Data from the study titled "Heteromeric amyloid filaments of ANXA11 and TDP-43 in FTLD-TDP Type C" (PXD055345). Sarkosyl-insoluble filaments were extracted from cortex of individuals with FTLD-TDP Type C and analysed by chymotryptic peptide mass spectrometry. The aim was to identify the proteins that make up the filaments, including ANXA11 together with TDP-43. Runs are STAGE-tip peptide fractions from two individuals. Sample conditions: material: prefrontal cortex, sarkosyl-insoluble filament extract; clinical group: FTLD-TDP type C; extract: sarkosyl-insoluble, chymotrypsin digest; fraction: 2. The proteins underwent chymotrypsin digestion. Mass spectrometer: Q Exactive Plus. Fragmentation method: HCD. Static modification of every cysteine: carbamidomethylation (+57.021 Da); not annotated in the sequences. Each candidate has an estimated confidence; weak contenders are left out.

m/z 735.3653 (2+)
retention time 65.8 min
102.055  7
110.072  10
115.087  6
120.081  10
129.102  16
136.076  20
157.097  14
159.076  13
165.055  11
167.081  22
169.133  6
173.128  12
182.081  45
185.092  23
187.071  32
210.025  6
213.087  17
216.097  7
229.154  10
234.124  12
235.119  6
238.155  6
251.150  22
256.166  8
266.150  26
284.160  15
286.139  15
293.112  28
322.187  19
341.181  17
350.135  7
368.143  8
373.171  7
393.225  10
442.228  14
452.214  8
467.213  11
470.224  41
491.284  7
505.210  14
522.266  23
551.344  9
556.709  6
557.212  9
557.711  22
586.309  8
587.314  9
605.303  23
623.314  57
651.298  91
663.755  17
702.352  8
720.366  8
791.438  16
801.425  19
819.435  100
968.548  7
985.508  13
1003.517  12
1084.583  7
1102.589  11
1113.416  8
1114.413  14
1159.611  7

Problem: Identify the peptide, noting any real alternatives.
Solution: LHAAETPVPSVGEY 99%

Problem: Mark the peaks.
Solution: 102.055 imm E | 110.072 imm H | 129.102 int VG-CO | 136.076 imm Y | 157.097 int VG | 159.076 int GE-CO | 167.081 int PS-H2O | 182.081 y1 | 185.092 int PS | 187.071 int GE | 251.150 b2 | 266.150 int VPS-H2O | 284.160 int VPS | 286.139 int VGE | 293.112 y2-H2O | 322.187 b3 | 341.181 int PSVG | 350.135 y3-H2O | 368.143 y3 | 373.171 int AAET | 393.225 b4 | 467.213 y4 | 470.224 int PSVGE | 522.266 b5 | 605.303 b6-H2O | 623.314 b6 | 651.298 y6 | 702.352 b7-H2O | 720.366 b7 | 791.438 a8 | 801.425 b8-H2O | 819.435 b8 | 985.508 b10-H2O | 1003.517 b10 | 1084.583 b11-H2O | 1102.589 b11 | 1159.611 b12

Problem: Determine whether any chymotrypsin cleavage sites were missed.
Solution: Missed cleavage count: 1; located after L1.

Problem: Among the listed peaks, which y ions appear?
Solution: y1, y3, y4 and y6.

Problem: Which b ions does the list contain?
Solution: b2, b3, b4, b5, b6, b7, b8, b10, b11 and b12.

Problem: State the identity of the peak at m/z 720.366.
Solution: The m/z 720.366 peak is b7, meaning the first 7 residues (LHAAETP), charge 1+.